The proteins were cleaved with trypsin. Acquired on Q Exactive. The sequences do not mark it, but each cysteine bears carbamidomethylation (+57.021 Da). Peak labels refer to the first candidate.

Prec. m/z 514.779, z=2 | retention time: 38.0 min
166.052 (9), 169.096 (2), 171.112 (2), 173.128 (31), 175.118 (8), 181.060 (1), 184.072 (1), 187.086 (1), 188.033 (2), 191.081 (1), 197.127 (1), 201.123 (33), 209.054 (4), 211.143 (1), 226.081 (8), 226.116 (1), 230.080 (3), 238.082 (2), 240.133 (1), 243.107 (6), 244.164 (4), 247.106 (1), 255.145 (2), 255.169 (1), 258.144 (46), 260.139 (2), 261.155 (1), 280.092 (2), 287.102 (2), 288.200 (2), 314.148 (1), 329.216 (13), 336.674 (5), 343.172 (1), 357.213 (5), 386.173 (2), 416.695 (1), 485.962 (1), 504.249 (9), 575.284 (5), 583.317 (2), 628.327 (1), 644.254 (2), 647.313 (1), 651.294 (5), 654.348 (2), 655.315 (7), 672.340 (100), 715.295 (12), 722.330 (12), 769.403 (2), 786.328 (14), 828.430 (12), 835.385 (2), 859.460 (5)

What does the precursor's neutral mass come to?
(m/z − 1.00728) × 2 = 1027.543 Da.

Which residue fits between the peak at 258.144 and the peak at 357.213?
The residue matching the gap of 99.069 is valine (V), residue mass 99.068.

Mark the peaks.
175.118 [y1 +R]; 504.249 [y5]; 575.284 [y6 +A]; 672.340 [y7 +P]; 336.674 [y7++]; 828.430 [y9 +GV]; 201.123 [b2 +SL]; 258.144 [b3 +G]; 357.213 [b4 +V]; 343.172 [y3-NH3]; 655.315 [y7-NH3]; 240.133 [b3-H2O]; 173.128 [a2]; 329.216 [a4]; 169.096 [int(PA)]; 171.112 [int(LG)]; 197.127 [int(VP)]; 243.107 [int(GNA)]

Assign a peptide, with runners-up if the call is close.
SLGVPASGNAR, almost certain

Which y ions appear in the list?
y1, y5, y6, y7 and y9.